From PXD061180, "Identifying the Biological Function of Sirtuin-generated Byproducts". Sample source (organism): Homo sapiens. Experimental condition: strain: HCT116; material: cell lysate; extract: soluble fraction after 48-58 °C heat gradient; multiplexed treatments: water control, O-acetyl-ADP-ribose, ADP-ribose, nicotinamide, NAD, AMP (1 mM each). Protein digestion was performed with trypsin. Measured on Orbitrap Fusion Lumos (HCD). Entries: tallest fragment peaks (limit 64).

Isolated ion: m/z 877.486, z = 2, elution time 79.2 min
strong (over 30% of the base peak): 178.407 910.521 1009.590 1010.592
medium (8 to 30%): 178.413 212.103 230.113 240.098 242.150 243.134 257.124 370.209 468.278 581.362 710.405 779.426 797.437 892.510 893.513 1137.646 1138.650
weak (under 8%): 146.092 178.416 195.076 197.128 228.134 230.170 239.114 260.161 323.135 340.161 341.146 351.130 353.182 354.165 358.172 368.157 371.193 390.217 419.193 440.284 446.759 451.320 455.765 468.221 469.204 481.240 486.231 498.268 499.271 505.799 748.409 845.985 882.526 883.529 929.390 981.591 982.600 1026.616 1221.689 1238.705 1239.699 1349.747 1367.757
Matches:
1. (+304.21)-YLESLVQTQQQL [almost certain, 99%]
Monoisotopic mass: 1752.9583 Da | Explained intensity: 49% | Cleavages seen: 9 of 11 | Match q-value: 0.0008 | Protein match: Sorting nexin-2 (SNX2, O60749) | Observed mass: 1752.957 Da | Termini: one end was not made by the enzyme | Order taken from the database: Q11-L12
Peak assignments: 242.150 y2-H2O, 243.134 y2-NH3, 260.161 y2, 340.161 internal-QTQ-H2O, 358.172 internal-QTQ, 370.209 y3-H2O, 371.193 y3-NH3, 440.284 a1, 468.278 b1, 486.231 internal-QTQQ, 498.268 y4-H2O, 581.362 b2, 710.405 b3, 779.426 b4-H2O, 797.437 b4, 882.526 a5, 892.510 b5-H2O, 893.513 b5-H2O iso1, 910.521 b5, 981.591 a6, 1009.590 b6, 1010.592 b6 iso1, 1137.646 b7, 1238.705 b8